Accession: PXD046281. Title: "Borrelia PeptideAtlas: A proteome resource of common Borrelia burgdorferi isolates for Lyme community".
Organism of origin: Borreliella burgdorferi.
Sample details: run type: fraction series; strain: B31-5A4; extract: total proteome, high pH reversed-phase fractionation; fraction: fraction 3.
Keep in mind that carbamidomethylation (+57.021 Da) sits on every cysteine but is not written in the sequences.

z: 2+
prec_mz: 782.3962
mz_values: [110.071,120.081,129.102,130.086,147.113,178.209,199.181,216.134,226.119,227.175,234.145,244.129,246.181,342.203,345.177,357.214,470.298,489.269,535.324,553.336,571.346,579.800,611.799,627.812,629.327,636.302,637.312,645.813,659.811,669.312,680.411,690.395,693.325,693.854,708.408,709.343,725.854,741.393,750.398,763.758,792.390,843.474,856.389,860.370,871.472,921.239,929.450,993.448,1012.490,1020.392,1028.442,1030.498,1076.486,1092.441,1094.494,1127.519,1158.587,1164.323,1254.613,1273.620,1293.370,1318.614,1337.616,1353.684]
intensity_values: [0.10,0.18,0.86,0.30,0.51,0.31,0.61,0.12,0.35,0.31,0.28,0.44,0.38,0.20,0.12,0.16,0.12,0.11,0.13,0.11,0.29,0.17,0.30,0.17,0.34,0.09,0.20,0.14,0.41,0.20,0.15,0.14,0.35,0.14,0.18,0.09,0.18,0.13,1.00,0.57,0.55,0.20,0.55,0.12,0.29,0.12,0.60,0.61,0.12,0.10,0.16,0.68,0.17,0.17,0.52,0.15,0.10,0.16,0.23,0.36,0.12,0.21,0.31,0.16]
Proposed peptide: ILDKTHYGM[Oxidation]NEVK
ID confidence: 0.99
Mods: oxidation on M9; Theoretical neutral mass: 1562.7763 Da; Mass error: +1.0 ppm; Matched intensity: 80%; Bonds covered: 11 of 12; Precursor neutral mass: 1562.778 Da
Matched peaks: parent-CH4SO++ (750.398) | y1-H2O (129.102) | y9-CH4SO (1030.498) | a2 (199.181) | y8 (993.448) | y8-CH4SO (929.450) | y7 (856.389) | y7-CH4SO (792.390) | y9 (1094.494) | y1 (147.113) | int. DK (244.129) | b11++ (659.811) | y2 (246.181) | y11-CH4SO (1273.620) | y6 (693.325) | y6-CH4SO (629.327) | y11 (1337.616) | b2 (227.175) | y10++ (611.799) | y1-NH3 (130.086) | b7 (871.472) | b5 (571.346) | b11-CH4SO (1254.613) | b11 (1318.614) | b3 (342.203) | y11++ (669.312) | y11-CH4SO++ (637.312) | a7 (843.474) | y12++ (725.854) | b6 (708.408) | y10-CH4SO++ (579.800) | y9-H2O (1076.486) | b12-CH4SO (1353.684) | y3-H2O (357.214) | a6 (680.411) | y12-CH4SO++ (693.854) | b6-H2O (690.395) | int. DK-CO (216.134) | int. DKT (345.177) | b4 (470.298) | y4 (489.269) | b5-H2O (553.336) | immonium H (110.071) | y10-CH4SO (1158.587) | y5 (636.302) | b12++ (709.343)